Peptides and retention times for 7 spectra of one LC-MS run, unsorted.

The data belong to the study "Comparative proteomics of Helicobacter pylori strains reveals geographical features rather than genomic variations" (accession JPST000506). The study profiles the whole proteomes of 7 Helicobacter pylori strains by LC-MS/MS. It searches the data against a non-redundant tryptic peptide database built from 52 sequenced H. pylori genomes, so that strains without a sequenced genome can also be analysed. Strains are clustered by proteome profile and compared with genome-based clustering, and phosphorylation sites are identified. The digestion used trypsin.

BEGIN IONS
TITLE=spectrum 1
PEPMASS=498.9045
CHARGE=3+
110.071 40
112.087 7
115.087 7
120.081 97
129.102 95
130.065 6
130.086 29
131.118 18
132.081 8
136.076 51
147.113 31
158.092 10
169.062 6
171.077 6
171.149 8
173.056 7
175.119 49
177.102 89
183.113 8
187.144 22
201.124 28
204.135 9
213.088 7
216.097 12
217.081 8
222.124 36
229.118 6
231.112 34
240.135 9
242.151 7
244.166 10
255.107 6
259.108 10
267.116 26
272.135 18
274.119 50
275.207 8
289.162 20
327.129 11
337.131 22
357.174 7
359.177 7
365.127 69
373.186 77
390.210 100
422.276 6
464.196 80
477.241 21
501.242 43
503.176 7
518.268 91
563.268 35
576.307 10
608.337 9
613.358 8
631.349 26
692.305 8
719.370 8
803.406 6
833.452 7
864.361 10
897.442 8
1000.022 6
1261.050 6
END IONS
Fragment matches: 175.119 y1 +R, 289.162 y2 +N, 390.210 y3 +T, 518.268 y4 +Q, 631.349 y5 +L, 803.406 y7 +GD, 365.127 b2 +(cam)-FC(cam), 464.196 b3 +V, 563.268 b4 +V, 692.305 b5 +E, 864.361 b7 +GD, 158.092 y1-NH3, 272.135 y2-NH3, 373.186 y3-NH3, 501.242 y4-NH3, 177.102 a1, 337.131 a2, 173.056 internal GD, 201.124 internal VE-CO, 216.097 internal TN, 229.118 internal VE, 242.151 internal LQ, 357.174 internal DLQ, 359.177 internal C(cam)VV, 112.087 R-NH3 immonium, 120.081 F immonium
Top candidate: (cam)-FC(cam)VVEGDLQTNR
Confidence: good, 90%
RT: 33.6 min

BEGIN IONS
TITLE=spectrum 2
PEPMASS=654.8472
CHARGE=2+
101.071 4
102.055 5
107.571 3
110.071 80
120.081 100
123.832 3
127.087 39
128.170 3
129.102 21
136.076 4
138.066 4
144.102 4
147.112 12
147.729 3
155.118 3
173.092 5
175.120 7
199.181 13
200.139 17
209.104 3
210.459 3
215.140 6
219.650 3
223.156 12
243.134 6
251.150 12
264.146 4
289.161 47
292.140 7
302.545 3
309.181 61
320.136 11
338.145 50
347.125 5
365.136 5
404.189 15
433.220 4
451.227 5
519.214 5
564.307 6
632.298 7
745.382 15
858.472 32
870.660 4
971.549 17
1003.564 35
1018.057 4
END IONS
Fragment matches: 175.120 y1 +R, 289.161 y2 +N, 404.189 y3 +N(deam), 519.214 y4 +D, 632.298 y5 +L, 745.382 y6 +L, 858.472 y7 +I, 971.549 y8 +I, 338.145 b3 +EAH, 451.227 b4 +I, 564.307 b5 +I, 320.136 b3-H2O, 433.220 b4-H2O, 102.055 a1, 173.092 a2, 209.104 internal AH, 223.156 internal HI-CO, 251.150 internal HI, 110.071 H immonium
Top candidate: EAHIILLDN(deam)NR
Confidence: firm, 98%
RT: 19.1 min

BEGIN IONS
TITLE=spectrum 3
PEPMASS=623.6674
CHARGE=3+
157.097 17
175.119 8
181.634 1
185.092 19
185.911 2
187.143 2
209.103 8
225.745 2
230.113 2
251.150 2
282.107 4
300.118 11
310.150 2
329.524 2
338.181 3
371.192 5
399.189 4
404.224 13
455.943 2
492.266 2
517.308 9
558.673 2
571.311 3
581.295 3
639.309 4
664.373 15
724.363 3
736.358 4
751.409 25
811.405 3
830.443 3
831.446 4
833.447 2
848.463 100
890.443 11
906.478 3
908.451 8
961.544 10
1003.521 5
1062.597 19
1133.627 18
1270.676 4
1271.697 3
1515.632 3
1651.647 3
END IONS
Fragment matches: 175.119 y1 +R, 404.224 y3 +TQ, 517.308 y4 +I, 664.373 y5 +F, 751.409 y6 +S, 848.463 y7 +P, 961.544 y8 +L, 1062.597 y9 +T, 1133.627 y10 +A, 1270.676 y11 +H, 185.092 b2 +PS, 300.118 b3 +D, 399.189 b4 +V, 736.358 b7 +SLH, 908.451 b9 +AT, 830.443 y7-H2O, 282.107 b3-H2O, 581.295 b6-H2O, 890.443 b9-H2O, 1003.521 b10-H2O, 157.097 a2, 371.192 a4, 209.103 internal HA, 230.113 internal TQ, 251.150 internal LH, 310.150 internal HAT, 338.181 internal SLH
Top candidate: PSDVSLHATLPSFITQR
Confidence: firm, 99%
RT: 110.8 min

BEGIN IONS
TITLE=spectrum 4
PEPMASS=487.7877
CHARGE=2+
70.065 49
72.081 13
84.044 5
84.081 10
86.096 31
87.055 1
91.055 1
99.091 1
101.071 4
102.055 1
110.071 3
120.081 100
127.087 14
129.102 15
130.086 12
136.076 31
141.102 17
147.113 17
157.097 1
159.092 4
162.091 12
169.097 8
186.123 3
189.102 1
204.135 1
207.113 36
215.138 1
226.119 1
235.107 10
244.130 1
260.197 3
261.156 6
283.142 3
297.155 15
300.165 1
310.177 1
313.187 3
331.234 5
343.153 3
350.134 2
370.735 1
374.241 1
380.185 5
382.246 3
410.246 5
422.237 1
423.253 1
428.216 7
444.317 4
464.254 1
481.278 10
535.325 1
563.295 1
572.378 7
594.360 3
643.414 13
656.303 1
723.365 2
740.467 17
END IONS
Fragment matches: 147.113 y1 +K, 260.197 y2 +L, 331.234 y3 +A, 444.317 y4 +L, 572.378 y5 +Q, 643.414 y6 +A, 740.467 y7 +P, 370.735 y7^2, 235.107 b2 +FS, 129.102 y1-H2O, 130.086 y1-NH3, 207.113 a2, 141.102 internal PA-CO, 169.097 internal PA, 297.155 internal PAQ, 313.187 internal AQL, 481.278 internal PAQLA, 594.360 internal PAQLAL, 70.065 P immonium, 84.044 Q-NH3 immonium, 84.081 K-NH3 immonium, 86.096 L/I immonium, 101.071 Q immonium, 120.081 F immonium
Top candidate: FSPAQLALK
Confidence: firm, 99%
RT: 39.9 min

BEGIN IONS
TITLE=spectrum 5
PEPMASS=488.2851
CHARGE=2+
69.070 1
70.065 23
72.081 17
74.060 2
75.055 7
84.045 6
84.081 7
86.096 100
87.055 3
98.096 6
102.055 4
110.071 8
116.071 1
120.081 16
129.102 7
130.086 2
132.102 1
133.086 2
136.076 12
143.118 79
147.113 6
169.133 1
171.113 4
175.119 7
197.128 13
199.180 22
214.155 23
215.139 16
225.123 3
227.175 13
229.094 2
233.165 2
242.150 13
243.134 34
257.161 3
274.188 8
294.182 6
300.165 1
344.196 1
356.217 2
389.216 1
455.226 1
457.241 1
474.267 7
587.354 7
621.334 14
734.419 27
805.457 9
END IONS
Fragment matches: 175.119 y1 +R, 274.188 y2 +V, 474.267 y4 +AE, 587.354 y5 +I, 294.182 y5^2, 734.419 y6 +F, 805.457 y7 +A, 171.113 b1 +(cam)-I, 242.150 b2 +A, 389.216 b3 +F, 257.161 y2-NH3, 457.241 y4-NH3, 143.118 a1, 214.155 a2, 72.081 V immonium, 84.045 E-H2O immonium, 86.096 L/I immonium, 102.055 E immonium, 120.081 F immonium
Top candidate: (cam)-IAFIAEVR
Confidence: good, 85%
Could also be: another sequence or form, speculative, 15%
RT: 52.5 min

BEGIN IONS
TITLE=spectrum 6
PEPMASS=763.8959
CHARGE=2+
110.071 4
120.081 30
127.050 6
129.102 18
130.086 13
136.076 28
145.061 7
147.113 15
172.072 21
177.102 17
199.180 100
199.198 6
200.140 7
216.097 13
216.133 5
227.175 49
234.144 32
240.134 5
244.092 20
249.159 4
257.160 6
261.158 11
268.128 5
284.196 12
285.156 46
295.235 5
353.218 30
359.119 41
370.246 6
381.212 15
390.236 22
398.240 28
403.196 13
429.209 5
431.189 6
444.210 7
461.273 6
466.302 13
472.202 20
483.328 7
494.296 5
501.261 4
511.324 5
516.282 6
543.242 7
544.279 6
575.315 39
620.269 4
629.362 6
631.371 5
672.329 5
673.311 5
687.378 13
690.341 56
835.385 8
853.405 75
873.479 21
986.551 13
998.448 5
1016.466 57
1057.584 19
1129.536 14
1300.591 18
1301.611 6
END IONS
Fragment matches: 147.113 y1 +K, 234.144 y2 +S, 390.236 y4 +GV, 575.315 y6 +GQ, 690.341 y7 +N(deam), 853.405 y8 +Y, 1016.466 y9 +Y, 227.175 b2 +LL, 284.196 b3 +G, 398.240 b4 +N, 511.324 b5 +L, 129.102 y1-H2O, 130.086 y1-NH3, 216.133 y2-H2O, 501.261 y5-NH3, 672.329 y7-H2O, 673.311 y7-NH3, 998.448 y9-H2O, 381.212 b4-NH3, 494.296 b5-NH3, 199.180 a2, 370.246 a4, 483.328 a5, 172.072 internal GN, 285.156 internal LGN, 136.076 Y immonium
Top candidate: LLGNLYYN(deam)GQGVSK
Confidence: firm, 99%
RT: 54.1 min

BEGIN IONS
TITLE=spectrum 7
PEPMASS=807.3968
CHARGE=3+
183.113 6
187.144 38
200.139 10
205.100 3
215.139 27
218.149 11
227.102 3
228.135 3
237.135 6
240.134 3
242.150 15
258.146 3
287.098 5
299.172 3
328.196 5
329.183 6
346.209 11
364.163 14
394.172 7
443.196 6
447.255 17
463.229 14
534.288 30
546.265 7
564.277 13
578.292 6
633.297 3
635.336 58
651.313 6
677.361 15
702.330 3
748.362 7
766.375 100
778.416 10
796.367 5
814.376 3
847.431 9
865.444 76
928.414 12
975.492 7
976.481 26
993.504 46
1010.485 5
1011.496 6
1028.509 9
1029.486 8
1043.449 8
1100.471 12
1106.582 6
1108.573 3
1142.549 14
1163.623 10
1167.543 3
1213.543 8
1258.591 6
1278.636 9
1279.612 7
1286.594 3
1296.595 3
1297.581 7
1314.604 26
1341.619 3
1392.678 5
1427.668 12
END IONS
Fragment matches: 218.149 y2 +AK, 346.209 y3 +Q, 447.255 y4 +T, 534.288 y5 +S, 635.336 y6 +T, 766.375 y7 +M, 993.504 y9 +QV, 1106.582 y10 +I, 1163.623 y11 +G, 1278.636 y12 +N(deam), 1392.678 y13 +N, 215.139 b2 +IT, 578.292 b5 +PEH, 677.361 b6 +V, 778.416 b7 +T, 865.444 b8 +S, 1028.509 b9 +Y, 1142.549 b10 +N, 1314.604 b12 +N(deam)G, 1427.668 b13 +I, 200.139 y2-H2O, 328.196 y3-H2O, 329.183 y3-NH3, 748.362 y7-H2O, 975.492 y9-H2O, 976.481 y9-NH3, 847.431 b8-H2O, 1010.485 b9-H2O, 1296.595 b12-H2O, 1297.581 b12-NH3, 1029.486 b19-NH3^2, 187.144 a2, 1286.594 a12, 227.102 internal PE, 228.135 internal QV, 237.135 internal HV, 242.150 internal IQ, 287.098 internal NN(deam)G, 299.172 internal GIQ, 364.163 internal PEH, 463.229 internal PEHV, 564.277 internal PEHVT, 651.313 internal PEHVTS
Top candidate: ITPEHVTSYNN(deam)GIQVMTSTQAK
Confidence: firm, 98%
RT: 31.6 min